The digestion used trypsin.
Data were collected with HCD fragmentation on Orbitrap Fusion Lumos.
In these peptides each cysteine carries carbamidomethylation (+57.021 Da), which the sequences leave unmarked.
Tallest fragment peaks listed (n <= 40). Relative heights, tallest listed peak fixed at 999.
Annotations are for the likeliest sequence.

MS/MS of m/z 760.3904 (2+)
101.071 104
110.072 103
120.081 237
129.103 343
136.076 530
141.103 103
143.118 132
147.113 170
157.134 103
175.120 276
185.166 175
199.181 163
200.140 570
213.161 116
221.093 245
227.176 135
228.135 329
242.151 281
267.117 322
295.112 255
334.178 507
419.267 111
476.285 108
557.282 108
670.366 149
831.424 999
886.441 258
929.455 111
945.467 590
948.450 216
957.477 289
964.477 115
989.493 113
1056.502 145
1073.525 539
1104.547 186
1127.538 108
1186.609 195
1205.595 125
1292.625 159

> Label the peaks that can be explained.
831.424: y7, 945.467: y8, 1073.525: y9, 136.076: Y immonium, 334.178: b3, 242.151: internal-IQ, 175.120: y1, 221.093: b2, 1186.609: y10, 199.181: internal-II-CO, 1056.502: y9-NH3, 227.176: internal-II, 476.285: y4, 1127.538: b10-H2O, 101.071: Q immonium

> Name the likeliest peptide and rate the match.
YGIIQNPEETSIR (confidence 99%)
Further peaks fit a co-eluting peptide: NLSTFATDISHSAR (2+, m/z 760.38): 228.135: b2, 557.282: y5, 670.366: y6, 886.441: y8, 957.477: y9, 1104.547: y10, 1205.595: y11, 1292.625: y12